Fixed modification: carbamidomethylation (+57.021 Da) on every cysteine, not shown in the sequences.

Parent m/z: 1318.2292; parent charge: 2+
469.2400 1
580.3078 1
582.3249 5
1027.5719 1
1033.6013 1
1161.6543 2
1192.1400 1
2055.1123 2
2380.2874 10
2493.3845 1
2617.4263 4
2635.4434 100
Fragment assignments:
| m/z | ion |
|---|---|
| 580.3078 | y4 |
| 1027.5719 | y19^2+ |
| 2380.2874 | y23 |
| 2493.3845 | y24 +L |
| 582.3249 | b7 |
| 1033.6013 | b11 |
| 1161.6543 | b12 +Q |
| 2635.4434 | p |
Rank 1: AALPAGTPLIQQPAATAEGLALYLER
ID confidence: 60%
Alternative assignments: something else [40%]
Measured neutral mass: 2634.444 Da

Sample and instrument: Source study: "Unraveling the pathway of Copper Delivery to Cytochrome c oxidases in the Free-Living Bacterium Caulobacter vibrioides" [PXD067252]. Sample origin: Caulobacter vibrioides NA1000. Sample conditions: strain: NA1000; material: whole cells. Protease used: trypsin. Note that the instrument was timsTOF Pro.